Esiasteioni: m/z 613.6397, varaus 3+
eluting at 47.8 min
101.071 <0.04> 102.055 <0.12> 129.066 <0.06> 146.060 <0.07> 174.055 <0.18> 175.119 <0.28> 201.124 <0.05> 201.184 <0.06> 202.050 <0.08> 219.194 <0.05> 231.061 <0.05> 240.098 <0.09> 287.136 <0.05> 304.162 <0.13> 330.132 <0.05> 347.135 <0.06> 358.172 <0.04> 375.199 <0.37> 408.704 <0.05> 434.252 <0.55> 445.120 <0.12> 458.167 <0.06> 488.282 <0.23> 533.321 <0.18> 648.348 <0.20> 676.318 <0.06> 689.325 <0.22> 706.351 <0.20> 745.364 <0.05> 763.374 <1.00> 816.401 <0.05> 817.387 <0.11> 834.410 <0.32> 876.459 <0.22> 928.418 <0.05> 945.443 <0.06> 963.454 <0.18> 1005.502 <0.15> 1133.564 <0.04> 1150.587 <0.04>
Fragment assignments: 175.119 y1+, 304.162 y2+, 375.199 y3+, 488.282 y4+, 706.351 y5+, 834.410 y6+, 963.454 y7+, 434.252 b1+, 533.321 b2+, 648.348 b3+, 763.374 b4+, 876.459 b5+, 1005.502 b6+, 1133.564 b7+, 287.136 y2-NH3+, 358.172 y3-NH3+, 689.325 y5-NH3+, 816.401 y6-H2O+, 817.387 y6-NH3+, 408.704 y6-H2O++, 945.443 y7-H2O+, 745.364 b4-H2O+, 231.061 int(DD), 330.132 int(VDD), 347.135 int(QW(diox)), 101.071 imm. Q, 102.055 imm. E
Call: (itraq8)-EVDDLEQW(diox)IAER (90%)
Mods: an iTRAQ 8-plex tag on the N-terminus and dioxidation on W8
Chemical formula: C72[13C]7H123N20[15N]O29
Monoisotopic mass: 1837.9001 Da
Intensity explained: 84%
Measured neutral mass: 1837.897 Da

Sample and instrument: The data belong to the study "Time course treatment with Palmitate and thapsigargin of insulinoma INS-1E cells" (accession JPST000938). The sample was obtained from Rattus rattus. The sample: material: INS-1E insulinoma cells; strain: INS-1E. Digestion enzyme: trypsin. The instrument in this experiment was LTQ Orbitrap Velos; ions were fragmented by HCD.